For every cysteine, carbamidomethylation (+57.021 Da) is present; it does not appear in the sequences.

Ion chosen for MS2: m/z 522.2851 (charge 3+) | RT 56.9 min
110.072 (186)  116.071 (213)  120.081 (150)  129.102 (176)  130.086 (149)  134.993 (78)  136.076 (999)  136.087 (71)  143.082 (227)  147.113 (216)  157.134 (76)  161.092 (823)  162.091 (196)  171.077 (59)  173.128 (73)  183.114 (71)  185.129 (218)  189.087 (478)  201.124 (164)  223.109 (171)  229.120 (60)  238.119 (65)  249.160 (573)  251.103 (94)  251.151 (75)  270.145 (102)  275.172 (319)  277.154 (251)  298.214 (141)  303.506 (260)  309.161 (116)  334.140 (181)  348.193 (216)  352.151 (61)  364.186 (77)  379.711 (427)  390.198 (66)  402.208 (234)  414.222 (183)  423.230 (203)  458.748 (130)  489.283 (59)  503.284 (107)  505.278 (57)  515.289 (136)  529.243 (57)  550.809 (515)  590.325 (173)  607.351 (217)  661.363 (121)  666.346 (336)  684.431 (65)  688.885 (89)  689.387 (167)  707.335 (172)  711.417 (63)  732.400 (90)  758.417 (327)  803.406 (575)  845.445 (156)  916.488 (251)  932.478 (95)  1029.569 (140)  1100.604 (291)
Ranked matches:
  TSYIALIHYLDGAK (very strong, 99%)
Mods: none | Chemical formula: C73H113N17O21 | Protein match: Large ribosomal subunit protein uL2 (rplB, A0ABT6T984) | Position in protein: 88-101 | Precursor neutral mass: 1563.833 Da
Fragment assignments: 110.072 is Imm-H, 129.102 is y1-H2O, 130.086 is y1-NH3, 136.076 is Imm-Y, 147.113 is y1, 157.134 is internal-IA-CO, 161.092 is a2, 171.077 is b2-H2O, 185.129 is internal-IA, 189.087 is b2, 201.124 is y2-NH3, 223.109 is internal-SY-CO, 229.120 is internal-LD, 249.160 is internal-YI-CO, 251.103 is internal-SY, 251.151 is internal-IH, 275.172 is y3, 277.154 is internal-YI, 298.214 is internal-IAL, 334.140 is b3-H2O, 348.193 is internal-YIA, 352.151 is b3, 364.186 is internal-SYI, 390.198 is y4, 402.208 is y7^2+, 458.748 is y8^2+, 503.284 is y5, 515.289 is y9^2+, 529.243 is internal-HYLD, 550.809 is y10^2+, 607.351 is y11^2+, 666.346 is y6, 688.885 is y12^2+, 732.400 is y13^2+, 803.406 is y7, 916.488 is y8, 1029.569 is y9, 1100.604 is y10

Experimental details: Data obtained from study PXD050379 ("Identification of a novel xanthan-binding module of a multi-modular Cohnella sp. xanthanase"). The origin of the sample is Cohnella sp. Experimental condition: strain: 56 VKM B-36720; genome: JAZDQE000000000; material: culture supernatant (secretome); extract: in-gel tryptic digest. The proteins were cleaved with trypsin. The measurements used Q Exactive HF as the mass spectrometer and HCD for fragmentation.